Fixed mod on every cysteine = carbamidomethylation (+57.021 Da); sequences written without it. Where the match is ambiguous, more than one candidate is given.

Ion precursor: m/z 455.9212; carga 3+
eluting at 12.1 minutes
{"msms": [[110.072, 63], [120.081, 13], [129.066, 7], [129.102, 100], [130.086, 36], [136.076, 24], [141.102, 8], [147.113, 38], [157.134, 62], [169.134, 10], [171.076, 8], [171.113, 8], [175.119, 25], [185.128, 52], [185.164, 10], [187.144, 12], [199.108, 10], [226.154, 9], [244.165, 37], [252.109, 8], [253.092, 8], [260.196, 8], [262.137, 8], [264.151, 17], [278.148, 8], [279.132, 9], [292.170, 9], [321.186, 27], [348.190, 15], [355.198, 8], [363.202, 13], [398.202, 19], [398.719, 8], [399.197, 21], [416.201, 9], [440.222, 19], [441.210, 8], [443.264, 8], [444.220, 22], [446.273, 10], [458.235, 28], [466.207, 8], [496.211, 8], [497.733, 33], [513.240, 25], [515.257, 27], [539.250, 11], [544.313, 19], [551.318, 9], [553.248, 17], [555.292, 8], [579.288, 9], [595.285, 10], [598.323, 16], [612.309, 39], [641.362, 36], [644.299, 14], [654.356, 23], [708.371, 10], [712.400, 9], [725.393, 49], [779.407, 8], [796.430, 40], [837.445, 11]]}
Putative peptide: KQNSPVAPTAQPK - 99%
Mods: none
Chemical formula: C59H100N18O19
Theoretical neutral mass: 1364.7412 Da
Precursor mass error: +0.4 ppm
Share of listed intensity explained: 43%
Backbone bonds with an ion: 8 of 12
From protein: Coiled-coil and C2 domain-containing protein 1A (CC2D1A, Q6P1N0)
Position in protein: 452-464
Precursor neutral mass: 1364.742 Da
Stretches of unproven order: K1-S4, A10-Q11
Assignments:
120.081 b2-18^2
129.102 y1-18
130.086 y1-17
147.113 y1
226.154 y2-18
244.165 y2
278.148 b5^2
321.186 y6^2
348.190 y7-17^2
355.198 y3-17
363.202 b7^2
398.202 internal-NSPV
440.222 b4-18
441.210 b4-17
443.264 y4
458.235 b4
544.313 y5
555.292 b5
641.362 y6
654.356 b6
708.371 b7-17
712.400 y7
725.393 b7

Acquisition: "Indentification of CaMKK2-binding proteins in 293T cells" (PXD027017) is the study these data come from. The sample is from Homo sapiens. Sample conditions: strain: HEK293T; material: cells; genotype: overexpression of Flag-CaMKK2; treatment: pull-down with bait Flag-CaMKK2; extract: anti-Flag immunoprecipitate. The sample was digested using trypsin. These are HCD spectra acquired on Q Exactive.